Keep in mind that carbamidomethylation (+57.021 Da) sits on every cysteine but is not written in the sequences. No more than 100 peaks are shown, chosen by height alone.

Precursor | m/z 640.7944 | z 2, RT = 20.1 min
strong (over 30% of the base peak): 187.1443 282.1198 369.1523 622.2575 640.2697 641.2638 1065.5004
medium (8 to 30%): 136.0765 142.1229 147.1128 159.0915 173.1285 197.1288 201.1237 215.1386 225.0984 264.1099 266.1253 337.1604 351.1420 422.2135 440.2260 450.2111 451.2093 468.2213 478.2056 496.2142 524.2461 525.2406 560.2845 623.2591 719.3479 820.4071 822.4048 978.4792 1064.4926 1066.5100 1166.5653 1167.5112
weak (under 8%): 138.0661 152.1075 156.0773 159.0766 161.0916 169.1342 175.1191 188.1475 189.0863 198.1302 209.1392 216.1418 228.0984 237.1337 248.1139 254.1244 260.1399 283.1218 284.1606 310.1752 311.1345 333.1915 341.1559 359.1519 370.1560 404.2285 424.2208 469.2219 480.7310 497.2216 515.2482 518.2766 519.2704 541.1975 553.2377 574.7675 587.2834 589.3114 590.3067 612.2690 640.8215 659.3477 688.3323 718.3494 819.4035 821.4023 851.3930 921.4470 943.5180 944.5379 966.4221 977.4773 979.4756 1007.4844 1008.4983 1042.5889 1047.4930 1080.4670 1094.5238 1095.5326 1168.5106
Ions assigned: 136.0765 is imm(Y); 147.1128 is y1; 173.1285 is a2; 201.1237 is b2; 587.2834 is y4; 851.3930 is y6; 310.1752 is y2; 688.3323 is y5; 966.4221 is y7; 1080.4670 is y8; 424.2208 is y3
Proposed sequence: LSNDYTYNYK
Confidence: good, 90%
Modifications: none
Precursor error: +1.7 ppm
Backbone bonds with an ion: 8 of 9
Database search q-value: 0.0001
Observed mass: 1279.574 Da
Stretches of unproven order: L1-S2

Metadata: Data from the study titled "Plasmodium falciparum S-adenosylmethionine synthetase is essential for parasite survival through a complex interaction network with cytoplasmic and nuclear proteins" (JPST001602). Sample conditions: organism: Plasmodium falciparum; strain: NF54; extract: streptavidin pull-down of biotinylated proteins; method: nanoLC-MS/MS Orbitrap Exploris 480 DDA positive mode. Protein digestion was performed with trypsin. The technique used to fragment the peptides was HCD.